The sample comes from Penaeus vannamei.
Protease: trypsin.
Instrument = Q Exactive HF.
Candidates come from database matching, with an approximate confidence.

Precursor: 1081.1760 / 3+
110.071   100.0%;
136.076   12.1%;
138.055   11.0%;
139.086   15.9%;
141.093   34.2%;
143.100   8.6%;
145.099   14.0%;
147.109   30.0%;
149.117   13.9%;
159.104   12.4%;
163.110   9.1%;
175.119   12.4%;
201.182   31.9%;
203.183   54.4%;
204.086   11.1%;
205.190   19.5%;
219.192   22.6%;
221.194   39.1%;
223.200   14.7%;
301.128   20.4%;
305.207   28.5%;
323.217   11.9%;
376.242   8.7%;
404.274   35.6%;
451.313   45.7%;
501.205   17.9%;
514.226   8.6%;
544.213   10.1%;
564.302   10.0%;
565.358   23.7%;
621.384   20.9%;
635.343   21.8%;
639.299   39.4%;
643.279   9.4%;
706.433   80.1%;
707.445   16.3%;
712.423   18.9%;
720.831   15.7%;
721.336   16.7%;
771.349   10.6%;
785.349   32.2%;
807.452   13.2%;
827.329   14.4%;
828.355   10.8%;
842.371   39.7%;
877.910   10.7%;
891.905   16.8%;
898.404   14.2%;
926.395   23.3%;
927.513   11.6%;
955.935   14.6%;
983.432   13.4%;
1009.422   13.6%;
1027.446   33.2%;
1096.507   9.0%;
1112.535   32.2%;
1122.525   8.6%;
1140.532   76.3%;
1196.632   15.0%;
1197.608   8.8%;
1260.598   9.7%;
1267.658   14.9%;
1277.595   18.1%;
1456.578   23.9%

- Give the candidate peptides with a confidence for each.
  NDRDYYVTIHYENVQAGM[Oxidation]ESQFNK[iTRAQ8plex]
Reliability: 0.99
Alternative assignments: -

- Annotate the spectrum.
  H immonium (110.071), Y immonium (136.076), int. HY (301.128), y1+ (451.313), b4+ (501.205), b8++ (514.226), int. HYEN (544.213), y2+ (565.358), b10++ (639.299), y3+ (712.423), b11++ (720.831), b11++ isotope (721.336), b12++ (785.349), b6+ (827.329), b13++ (842.371), b14++ (891.905), a7+ (898.404), b7+ (926.395), y5+ (927.513), b15++ (955.935), b8-H2O+ (1009.422), b8+ (1027.446), a9+ (1112.535), b9-H2O+ (1122.525), b9+ (1140.532), y8+ (1260.598), y9-CH4SO+ (1267.658), b10+ (1277.595)

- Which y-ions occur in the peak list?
  y1, y2, y3, y5 and y8.

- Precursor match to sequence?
  Computed m/z 1081.1769, giving -0.8 ppm error.

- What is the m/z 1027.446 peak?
  The ion b8+ gives the peak at m/z 1027.446; it corresponds to the first 8 residues (NDRDYYVT), charge 1+.